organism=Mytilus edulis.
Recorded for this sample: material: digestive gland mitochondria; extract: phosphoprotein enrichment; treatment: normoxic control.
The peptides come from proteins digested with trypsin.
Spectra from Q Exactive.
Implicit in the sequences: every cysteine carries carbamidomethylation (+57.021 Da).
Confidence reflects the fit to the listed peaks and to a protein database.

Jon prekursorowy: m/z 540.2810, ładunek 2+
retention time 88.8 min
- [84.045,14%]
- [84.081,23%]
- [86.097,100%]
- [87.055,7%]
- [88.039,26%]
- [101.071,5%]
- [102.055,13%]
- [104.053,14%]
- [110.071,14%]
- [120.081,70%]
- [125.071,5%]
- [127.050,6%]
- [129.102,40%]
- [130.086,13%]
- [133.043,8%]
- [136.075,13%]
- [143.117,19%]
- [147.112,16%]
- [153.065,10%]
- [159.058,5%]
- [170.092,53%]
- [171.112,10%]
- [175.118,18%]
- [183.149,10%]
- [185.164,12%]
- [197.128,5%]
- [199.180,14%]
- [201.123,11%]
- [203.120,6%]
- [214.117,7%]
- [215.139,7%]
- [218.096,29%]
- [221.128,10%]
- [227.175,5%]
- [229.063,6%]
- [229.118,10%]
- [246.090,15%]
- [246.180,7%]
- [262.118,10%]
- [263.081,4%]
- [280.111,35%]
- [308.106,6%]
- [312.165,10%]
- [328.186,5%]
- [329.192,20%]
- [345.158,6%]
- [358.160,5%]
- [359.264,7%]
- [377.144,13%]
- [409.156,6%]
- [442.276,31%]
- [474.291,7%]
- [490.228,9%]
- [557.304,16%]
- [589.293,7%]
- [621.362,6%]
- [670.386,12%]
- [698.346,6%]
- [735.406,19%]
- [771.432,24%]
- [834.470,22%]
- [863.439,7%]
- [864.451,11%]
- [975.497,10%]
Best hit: NMVNFDLVK, 99%
Modified residues: none
Molecular formula: C48H78N12O14S
Theoretical neutral mass: 1078.5481 Da
Protein match: PLS3 (MEDL_23495, A0A8S3RSA0)
Location: 364-372
Taxon: Mytilus edulis
Order not shown by the fragments: N1-M2
Explained peaks: 84.08 is imm. K-NH3; 86.10 is imm. L/I; 87.06 is a1; 88.04 is imm. D; 104.05 is imm. M; 120.08 is imm. F; 129.10 is y1-H2O; 130.09 is y1-NH3; 147.11 is y1; 218.10 is a2; 229.06 is b2-NH3; 246.09 is b2; 246.18 is y2; 328.19 is int. DLV; 345.16 is b3; 359.26 is y3; 377.14 is int. NFD; 474.29 is y4; 490.23 is int. NFDL; 621.36 is y5; 735.41 is y6; 834.47 is y7